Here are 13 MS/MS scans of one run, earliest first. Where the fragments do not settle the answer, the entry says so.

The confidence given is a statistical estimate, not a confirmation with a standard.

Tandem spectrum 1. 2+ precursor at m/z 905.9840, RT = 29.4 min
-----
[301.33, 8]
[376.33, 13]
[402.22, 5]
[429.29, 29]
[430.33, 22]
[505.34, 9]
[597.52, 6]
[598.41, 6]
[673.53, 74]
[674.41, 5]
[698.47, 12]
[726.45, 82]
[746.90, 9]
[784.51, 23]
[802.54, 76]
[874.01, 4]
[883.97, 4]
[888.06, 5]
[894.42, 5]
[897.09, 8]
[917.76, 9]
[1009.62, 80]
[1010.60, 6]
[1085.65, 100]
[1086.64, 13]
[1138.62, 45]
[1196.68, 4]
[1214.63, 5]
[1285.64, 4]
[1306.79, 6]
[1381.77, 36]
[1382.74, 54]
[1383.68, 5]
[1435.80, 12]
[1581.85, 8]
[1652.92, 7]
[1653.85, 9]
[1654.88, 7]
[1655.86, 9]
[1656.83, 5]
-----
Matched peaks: 376.33 [y1], 505.34 [y2], 673.53 [y4], 802.54 [y5], 1085.65 [y8], 1214.63 [y9], 1285.64 [y10], 1382.74 [y11], 301.33 [b1], 429.29 [b2], 597.52 [b4], 726.45 [b5], 894.42 [b7], 1009.62 [b8], 1138.62 [b9], 1306.79 [b11], 1435.80 [b12], 784.51 [y5-18], 1196.68 [y9-18], 746.90 [y12-18^2], 698.47 [a5], 897.09 [prec-18^2], 674.41 [y4 iso1], 1010.60 [b8 iso1], 1086.64 [y8 iso1], 1383.68 [y11 iso1]
Proposed sequence: (tmt)-AQPAQ(deam)PADEPAEK(tmt)
Chance of being right: 95%
Next best: n/a
Calculated mass: 1809.9514 Da
Neutral mass: 1809.953 Da

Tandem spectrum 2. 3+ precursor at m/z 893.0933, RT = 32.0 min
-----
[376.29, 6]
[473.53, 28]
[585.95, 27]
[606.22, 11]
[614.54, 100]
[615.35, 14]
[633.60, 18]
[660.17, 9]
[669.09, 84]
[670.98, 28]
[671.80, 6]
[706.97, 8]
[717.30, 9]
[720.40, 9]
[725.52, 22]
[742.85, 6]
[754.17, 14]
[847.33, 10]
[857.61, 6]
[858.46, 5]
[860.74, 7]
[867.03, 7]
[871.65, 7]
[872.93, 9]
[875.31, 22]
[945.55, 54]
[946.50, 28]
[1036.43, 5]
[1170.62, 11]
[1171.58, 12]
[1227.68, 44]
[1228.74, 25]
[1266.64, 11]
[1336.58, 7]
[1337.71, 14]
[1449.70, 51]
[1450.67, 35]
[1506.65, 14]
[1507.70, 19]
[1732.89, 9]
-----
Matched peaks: 376.29 [y1], 606.22 [y3], 945.55 [y6], 473.53 [y6^2], 1170.62 [y8], 585.95 [y8^2], 1227.68 [y9], 614.54 [y9^2], 670.98 [y10^2], 720.40 [b5], 633.60 [b10^2], 1336.58 [b11], 669.09 [b11^2], 1449.70 [b12], 725.52 [b12^2], 1506.65 [b13], 754.17 [b13^2], 857.61 [b15-18^2], 946.50 [y6 iso1], 1228.74 [y9 iso1], 1450.67 [b12 iso1]
Proposed sequence: (tmt)-GM(ox)NGDSSENQALGPQPNQDDK(tmt) picked at isotope +1
Chance of being right: 65%
Next best: (tmt)-GM(ox)NGDSSEN(deam)QALGPQPNQDDK(tmt) 15%; another sequence or form 20%
The extra dalton could be deamidation or an isotope peak.
Neutral mass: 2676.258 Da (M+1 peak)

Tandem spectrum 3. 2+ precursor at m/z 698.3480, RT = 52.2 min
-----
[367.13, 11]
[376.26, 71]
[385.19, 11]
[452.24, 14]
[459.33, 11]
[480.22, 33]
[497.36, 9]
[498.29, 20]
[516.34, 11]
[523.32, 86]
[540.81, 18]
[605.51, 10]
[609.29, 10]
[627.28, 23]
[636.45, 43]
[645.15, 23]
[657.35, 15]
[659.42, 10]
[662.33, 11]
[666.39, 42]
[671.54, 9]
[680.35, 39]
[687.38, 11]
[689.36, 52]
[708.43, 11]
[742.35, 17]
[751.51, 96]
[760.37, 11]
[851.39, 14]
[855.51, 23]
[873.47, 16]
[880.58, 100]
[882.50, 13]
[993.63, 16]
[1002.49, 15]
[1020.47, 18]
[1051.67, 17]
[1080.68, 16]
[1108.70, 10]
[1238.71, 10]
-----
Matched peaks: 376.26 [y1], 523.32 [y2], 636.45 [y3], 751.51 [y4], 880.58 [y5], 993.63 [y6], 497.36 [y6^2], 1080.68 [y7], 540.81 [y7^2], 605.51 [y8^2], 516.34 [b5], 760.37 [b7], 873.47 [b8], 1020.47 [b9], 385.19 [b4-18], 498.29 [b5-18], 627.28 [b6-18], 742.35 [b7-18], 855.51 [b8-18], 1002.49 [b9-18], 689.36 [prec-18^2]
Proposed sequence: EGESLEDLM(ox)K(tmt)
Chance of being right: 99%
Next best: n/a
Calculated mass: 1394.6802 Da
Neutral mass: 1394.681 Da

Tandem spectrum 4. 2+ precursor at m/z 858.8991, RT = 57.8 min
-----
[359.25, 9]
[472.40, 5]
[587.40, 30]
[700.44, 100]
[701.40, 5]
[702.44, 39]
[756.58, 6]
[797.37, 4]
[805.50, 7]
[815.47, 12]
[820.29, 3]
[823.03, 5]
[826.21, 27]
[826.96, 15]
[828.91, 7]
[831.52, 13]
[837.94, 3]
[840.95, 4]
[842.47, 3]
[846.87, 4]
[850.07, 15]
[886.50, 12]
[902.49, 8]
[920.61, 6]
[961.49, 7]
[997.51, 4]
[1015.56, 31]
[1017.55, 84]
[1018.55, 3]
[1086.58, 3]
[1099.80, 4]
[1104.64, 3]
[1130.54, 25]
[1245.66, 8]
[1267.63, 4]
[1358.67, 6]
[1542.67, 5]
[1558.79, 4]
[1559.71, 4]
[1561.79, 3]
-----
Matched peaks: 700.44 [y5], 815.47 [y6], 886.50 [y7], 1015.56 [y8], 1130.54 [y9], 1245.66 [y10], 1358.67 [y11], 359.25 [b1], 472.40 [b2], 587.40 [b3], 702.44 [b4], 831.52 [b5], 902.49 [b6], 1017.55 [b7], 1104.64 [b8], 1267.63 [b9], 1542.67 [b11], 797.37 [y6-18], 997.51 [y8-18], 1086.58 [b8-18], 850.07 [prec-18^2], 701.40 [y5 iso1], 1018.55 [b7 iso1]
Proposed sequence: (tmt)-EIDDEAN(deam)SYFQR
Chance of being right: 99%
Next best: n/a
Calculated mass: 1715.7841 Da
Neutral mass: 1715.784 Da

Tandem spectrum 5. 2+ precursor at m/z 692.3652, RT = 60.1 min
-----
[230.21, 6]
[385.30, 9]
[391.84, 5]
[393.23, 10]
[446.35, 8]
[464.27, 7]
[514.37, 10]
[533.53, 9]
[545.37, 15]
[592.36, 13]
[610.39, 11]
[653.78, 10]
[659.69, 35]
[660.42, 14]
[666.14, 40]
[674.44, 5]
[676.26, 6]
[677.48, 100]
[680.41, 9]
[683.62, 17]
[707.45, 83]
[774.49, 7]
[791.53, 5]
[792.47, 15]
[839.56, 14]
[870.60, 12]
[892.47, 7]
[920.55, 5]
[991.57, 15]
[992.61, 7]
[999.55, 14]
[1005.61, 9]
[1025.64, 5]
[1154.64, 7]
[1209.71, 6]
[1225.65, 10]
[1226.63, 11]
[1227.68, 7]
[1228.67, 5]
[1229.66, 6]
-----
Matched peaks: 677.48 [y6], 792.47 [y7], 920.55 [y8], 991.57 [y9], 393.23 [b1], 464.27 [b2], 592.36 [b3], 707.45 [b4], 892.47 [b6], 1005.61 [b7], 1209.71 [b9], 660.42 [y6-17], 774.49 [y7-18], 446.35 [b2-18], 683.62 [prec-18^2], 992.61 [y9 iso1]
Proposed sequence: (tmt)-YAQN(deam)GQLFGR
Chance of being right: 99%
Next best: n/a
Calculated mass: 1382.7146 Da
Neutral mass: 1382.716 Da

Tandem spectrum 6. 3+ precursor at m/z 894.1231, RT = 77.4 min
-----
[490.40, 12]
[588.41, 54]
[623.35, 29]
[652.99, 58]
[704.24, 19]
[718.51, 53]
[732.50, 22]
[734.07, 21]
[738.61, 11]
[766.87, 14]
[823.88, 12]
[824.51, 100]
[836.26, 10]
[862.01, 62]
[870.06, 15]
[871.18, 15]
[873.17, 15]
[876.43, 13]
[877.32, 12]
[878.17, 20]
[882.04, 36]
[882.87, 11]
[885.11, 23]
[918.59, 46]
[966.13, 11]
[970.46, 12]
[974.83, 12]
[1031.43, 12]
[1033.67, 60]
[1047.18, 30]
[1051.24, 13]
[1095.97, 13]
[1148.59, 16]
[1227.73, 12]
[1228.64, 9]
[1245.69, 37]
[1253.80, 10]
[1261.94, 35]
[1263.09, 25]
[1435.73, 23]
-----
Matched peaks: 490.40 [y2], 732.50 [y4], 918.59 [y6], 1033.67 [y7], 1148.59 [y8], 1245.69 [y9], 623.35 [y9^2], 1047.18 [y14^2], 652.99 [b7^2], 1435.73 [b8], 718.51 [b8^2], 766.87 [b9^2], 824.51 [b10^2], 882.04 [b11^2], 974.83 [b13^2], 1031.43 [b14^2], 873.17 [b11-18^2], 966.13 [b13-18^2], 588.41 [b3 or b6^2]
Proposed sequence: (tmt)-ENDK(tmt)TEEMPN(deam)DSVLENK(tmt)
Chance of being right: 98%
Next best: n/a
Calculated mass: 2679.3518 Da
Neutral mass: 2679.347 Da

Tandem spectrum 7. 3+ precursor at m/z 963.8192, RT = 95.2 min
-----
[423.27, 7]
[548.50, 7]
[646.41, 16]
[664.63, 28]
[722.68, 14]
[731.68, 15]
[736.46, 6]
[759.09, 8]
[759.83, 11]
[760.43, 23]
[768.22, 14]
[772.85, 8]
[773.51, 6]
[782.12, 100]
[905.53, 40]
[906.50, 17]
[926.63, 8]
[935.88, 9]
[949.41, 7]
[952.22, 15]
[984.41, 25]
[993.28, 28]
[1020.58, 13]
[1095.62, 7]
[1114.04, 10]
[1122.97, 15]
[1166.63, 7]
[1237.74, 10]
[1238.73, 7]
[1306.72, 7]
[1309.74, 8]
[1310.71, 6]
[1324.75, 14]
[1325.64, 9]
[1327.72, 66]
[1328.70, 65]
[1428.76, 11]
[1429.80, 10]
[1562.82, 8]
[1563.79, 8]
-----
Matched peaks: 646.41 [y6], 905.53 [y9], 1020.58 [y10], 1327.72 [y13], 664.63 [y13^2], 1428.76 [y14], 736.46 [b6], 1095.62 [b9], 548.50 [b9^2], 1166.63 [b10], 1237.74 [b11], 1324.75 [b12], 731.68 [b13^2], 1562.82 [b14], 782.12 [b14^2], 935.88 [b17^2], 993.28 [b18^2], 1122.97 [b21^2], 1309.74 [y13-18], 1306.72 [b12-18], 722.68 [b13-18^2], 772.85 [b14-18^2], 926.63 [b17-18^2], 906.50 [y9 iso1], 1238.73 [b11 iso1], 1325.64 [b12 iso1], 1328.70 [y13 iso1], 1429.80 [y14 iso1], 1563.79 [b14 iso1]
Proposed sequence: (tmt)-GSTSSSPYVAASHTPPIN(deam)GSDSILGTR
Chance of being right: 90%
Next best: n/a
Calculated mass: 2888.4355 Da
Neutral mass: 2888.436 Da

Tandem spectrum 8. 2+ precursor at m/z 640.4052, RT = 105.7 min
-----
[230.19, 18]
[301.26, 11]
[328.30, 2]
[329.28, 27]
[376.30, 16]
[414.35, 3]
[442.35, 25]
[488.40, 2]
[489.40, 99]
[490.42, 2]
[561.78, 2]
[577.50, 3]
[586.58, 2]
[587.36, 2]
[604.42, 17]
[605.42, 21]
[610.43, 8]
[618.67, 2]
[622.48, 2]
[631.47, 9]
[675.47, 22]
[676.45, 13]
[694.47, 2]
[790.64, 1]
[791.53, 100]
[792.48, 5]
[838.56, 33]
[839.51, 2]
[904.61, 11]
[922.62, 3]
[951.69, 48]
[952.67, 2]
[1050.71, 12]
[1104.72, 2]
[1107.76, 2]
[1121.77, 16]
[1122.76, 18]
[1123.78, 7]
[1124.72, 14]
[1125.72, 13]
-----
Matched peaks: 376.30 [y1], 489.40 [y2], 604.42 [y3], 675.47 [y4], 838.56 [y5], 951.69 [y6], 329.28 [b1], 442.35 [b2], 605.42 [b3], 791.53 [b5], 904.61 [b6], 301.26 [a1], 414.35 [a2], 577.50 [a3], 631.47 [prec-18^2], 490.42 [y2 iso1], 792.48 [b5 iso1], 839.51 [y5 iso1], 952.67 [y6 iso1]
Proposed sequence: (tmt)-VLYADIK(tmt)
Chance of being right: 99%
Next best: n/a
Calculated mass: 1278.7953 Da
Neutral mass: 1278.796 Da

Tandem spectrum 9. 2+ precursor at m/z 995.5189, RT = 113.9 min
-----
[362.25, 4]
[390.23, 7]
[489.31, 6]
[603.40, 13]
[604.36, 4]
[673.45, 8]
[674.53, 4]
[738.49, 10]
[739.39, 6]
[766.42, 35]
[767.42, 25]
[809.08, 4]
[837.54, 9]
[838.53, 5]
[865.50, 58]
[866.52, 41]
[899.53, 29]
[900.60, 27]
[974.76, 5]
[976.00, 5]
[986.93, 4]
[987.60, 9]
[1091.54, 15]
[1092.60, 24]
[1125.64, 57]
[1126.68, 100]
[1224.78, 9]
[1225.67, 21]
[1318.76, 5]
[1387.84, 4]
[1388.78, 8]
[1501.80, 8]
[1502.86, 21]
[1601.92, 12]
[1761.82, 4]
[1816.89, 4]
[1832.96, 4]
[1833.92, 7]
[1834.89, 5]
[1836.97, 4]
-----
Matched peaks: 673.45 [y6], 899.53 [y8], 1125.64 [y10], 1224.78 [y11], 1387.84 [y12], 390.23 [b1], 489.31 [b2], 603.40 [b3], 766.42 [b4], 865.50 [b5], 1091.54 [b7], 362.25 [a1], 738.49 [a4], 837.54 [a5], 604.36 [b3 iso1], 674.53 [y6 iso1], 866.52 [b5 iso1]
Proposed sequence: (tmt)-C(cam)VNYVPEPENSALLR
Chance of being right: 99%
Next best: n/a
Calculated mass: 1989.0193 Da
Neutral mass: 1989.023 Da

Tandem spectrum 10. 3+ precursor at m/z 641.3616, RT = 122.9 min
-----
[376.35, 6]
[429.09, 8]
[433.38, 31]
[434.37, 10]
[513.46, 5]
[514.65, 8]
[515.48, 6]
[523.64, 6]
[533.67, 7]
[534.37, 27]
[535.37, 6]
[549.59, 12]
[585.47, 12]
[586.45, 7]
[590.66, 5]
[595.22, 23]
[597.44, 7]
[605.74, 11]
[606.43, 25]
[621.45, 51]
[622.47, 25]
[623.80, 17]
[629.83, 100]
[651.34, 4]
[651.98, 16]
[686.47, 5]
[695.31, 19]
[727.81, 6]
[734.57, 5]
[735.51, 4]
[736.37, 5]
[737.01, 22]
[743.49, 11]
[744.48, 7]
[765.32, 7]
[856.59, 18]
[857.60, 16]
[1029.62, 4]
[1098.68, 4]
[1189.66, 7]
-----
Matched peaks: 376.35 [y1], 433.38 [y2], 534.37 [y3], 621.45 [y4], 734.57 [y5], 590.66 [y9^2], 513.46 [b3], 743.49 [b5], 856.59 [b6], 595.22 [b9^2], 651.34 [b10^2], 695.31 [b11^2], 434.37 [y2 iso1], 535.37 [y3 iso1], 622.47 [y4 iso1]
Proposed sequence: (tmt)-GIITEIN(deam)GC(cam)ISTGK(tmt)
Chance of being right: 90%
Next best: n/a
Calculated mass: 1921.0596 Da
Neutral mass: 1921.063 Da

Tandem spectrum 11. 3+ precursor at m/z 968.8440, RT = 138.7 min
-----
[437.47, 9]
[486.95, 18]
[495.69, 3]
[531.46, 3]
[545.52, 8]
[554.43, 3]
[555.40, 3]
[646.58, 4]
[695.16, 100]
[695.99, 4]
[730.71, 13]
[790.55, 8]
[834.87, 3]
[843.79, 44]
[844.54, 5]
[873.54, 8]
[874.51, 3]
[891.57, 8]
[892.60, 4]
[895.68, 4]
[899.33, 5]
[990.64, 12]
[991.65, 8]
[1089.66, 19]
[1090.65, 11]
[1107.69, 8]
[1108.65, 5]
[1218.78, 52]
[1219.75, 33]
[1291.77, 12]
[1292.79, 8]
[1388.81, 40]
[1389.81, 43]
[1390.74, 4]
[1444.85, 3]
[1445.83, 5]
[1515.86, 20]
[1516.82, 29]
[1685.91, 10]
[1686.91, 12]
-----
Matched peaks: 895.68 [y8], 1107.69 [y10], 554.43 [y10^2], 1291.77 [y12], 646.58 [y12^2], 1388.81 [y13], 695.16 [y13^2], 730.71 [y14^2], 1685.91 [y16], 843.79 [y16^2], 531.46 [b3], 790.55 [b5], 891.57 [b6], 990.64 [b7], 1089.66 [b8], 1218.78 [b9], 1444.85 [b11], 1515.86 [b12], 873.54 [b6-18], 874.51 [b6-18 iso1], 892.60 [b6 iso1], 991.65 [b7 iso1], 1108.65 [y10 iso1], 1219.75 [b9 iso1], 1292.79 [y12 iso1], 1389.81 [y13 iso1], 1686.91 [y16 iso1]
Proposed sequence: (tmt)-TVTC(cam)VTVVEPEAPPSPDVLQAATHR picked at isotope +1
Chance of being right: 99%
Next best: n/a
Calculated mass: 2902.5061 Da
Neutral mass: 2903.510 Da (M+1 peak)

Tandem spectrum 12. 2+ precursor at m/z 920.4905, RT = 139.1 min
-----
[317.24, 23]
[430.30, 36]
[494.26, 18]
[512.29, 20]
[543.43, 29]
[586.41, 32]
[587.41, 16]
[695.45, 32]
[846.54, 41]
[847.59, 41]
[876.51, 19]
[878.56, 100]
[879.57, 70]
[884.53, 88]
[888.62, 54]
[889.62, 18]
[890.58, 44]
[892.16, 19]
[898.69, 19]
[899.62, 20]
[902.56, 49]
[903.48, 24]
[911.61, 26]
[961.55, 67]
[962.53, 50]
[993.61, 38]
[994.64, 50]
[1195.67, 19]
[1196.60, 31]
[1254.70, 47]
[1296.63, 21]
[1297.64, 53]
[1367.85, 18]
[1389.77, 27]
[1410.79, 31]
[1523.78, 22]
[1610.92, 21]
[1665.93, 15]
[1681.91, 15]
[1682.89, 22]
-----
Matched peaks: 586.41 [y6], 878.56 [y8], 993.61 [y9], 1195.67 [y11], 1296.63 [y12], 317.24 [b1], 430.30 [b2], 543.43 [b3], 846.54 [b6], 961.55 [b7], 1523.78 [a13], 587.41 [y6 iso1], 879.57 [y8 iso1], 962.53 [b7 iso1]
Proposed sequence: (tmt)-SLLTSDDYELGAGIR picked at isotope +1
Chance of being right: 99%
Next best: n/a
Calculated mass: 1837.9624 Da
Neutral mass: 1838.966 Da (M+1 peak)

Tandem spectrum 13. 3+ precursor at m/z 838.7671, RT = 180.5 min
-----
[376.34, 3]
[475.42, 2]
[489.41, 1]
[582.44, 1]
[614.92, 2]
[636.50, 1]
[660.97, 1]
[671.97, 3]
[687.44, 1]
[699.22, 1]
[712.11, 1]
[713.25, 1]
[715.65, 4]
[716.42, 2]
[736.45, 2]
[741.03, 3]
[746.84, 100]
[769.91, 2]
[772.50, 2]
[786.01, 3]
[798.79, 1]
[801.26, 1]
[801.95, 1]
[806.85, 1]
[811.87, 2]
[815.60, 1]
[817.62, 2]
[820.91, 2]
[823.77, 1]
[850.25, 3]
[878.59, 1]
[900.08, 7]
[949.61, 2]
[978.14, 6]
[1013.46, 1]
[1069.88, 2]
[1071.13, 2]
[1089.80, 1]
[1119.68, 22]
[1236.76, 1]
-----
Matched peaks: 614.92 [y8^2], 671.97 [y9^2], 736.45 [y10^2], 786.01 [y11^2], 850.25 [y12^2], 900.08 [y13^2], 978.14 [y15^2], 1071.13 [y16^2], 1119.68 [y17^2], 746.84 [y17^3], 1069.88 [b18^2]
Proposed sequence: LYPWGVVEVENPEHNDFLK(tmt)
Chance of being right: 99%
Next best: n/a
Calculated mass: 2513.2794 Da
Neutral mass: 2513.279 Da

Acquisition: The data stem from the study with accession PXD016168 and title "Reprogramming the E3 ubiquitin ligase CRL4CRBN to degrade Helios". The sample was taken from Homo sapiens. Recorded for this sample: run type: fraction series; strain: Jurkat; material: cells; health: T-cell acute lymphoblastic leukemia cell line; time: 4 hours; tmt channels: vehicle (DMSO) x3, ALV1 1 µM, ALV2 1 µM; fraction: 14. Proteolysis was carried out with trypsin. The mass spectrometer used was Orbitrap Fusion Lumos, with CID as the fragmentation method. Fragment masses are of low resolution, good to about 0.5 m/z.